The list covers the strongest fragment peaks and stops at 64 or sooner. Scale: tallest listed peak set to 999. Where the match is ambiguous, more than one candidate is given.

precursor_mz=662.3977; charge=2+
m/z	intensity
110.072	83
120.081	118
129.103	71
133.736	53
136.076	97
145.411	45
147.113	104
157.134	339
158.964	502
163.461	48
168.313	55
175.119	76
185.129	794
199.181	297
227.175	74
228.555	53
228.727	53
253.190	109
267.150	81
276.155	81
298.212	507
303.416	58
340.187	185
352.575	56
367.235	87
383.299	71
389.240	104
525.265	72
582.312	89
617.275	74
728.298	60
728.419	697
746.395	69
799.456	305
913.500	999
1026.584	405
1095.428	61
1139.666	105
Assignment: IALINAPLEIEK
Confidence: firm
Explained intensity: 72% | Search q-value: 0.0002 | Protein: Thermosome subunit (ths, A0A2K5ANY4) | Neutral mass: 1322.781 Da | Stretches of unproven order: I1-A2, P7-E9
Matched peaks:
mz,ion
129.10,y1-H2O
147.11,y1
157.13,a2
185.13,b2
199.18,internal LI-CO
227.18,internal LI
276.16,y2
298.21,b3
340.19,internal PLE
389.24,y3
582.31,internal PLEIE
728.42,y6
799.46,y7
913.50,y8
1026.58,y9
1139.67,y10

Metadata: The sample material stems from Candidatus Nitrosocaldus cavascurensis. The sample: material: cell membrane fraction; medium: freshwater medium with 1 mM ammonium chloride and 1 mM pyruvate; setting: bioreactor batch culture at 68 °C, pH 7.0; extract: n-dodecyl-beta-D-maltoside solubilized membrane proteins, blue-native PAGE gel bands. The protein sample was treated with trypsin for digestion. Data acquired on Q Exactive HF. The peak lists were processed by MaxQuant, which moves fragments of known charge to their 1+ m/z.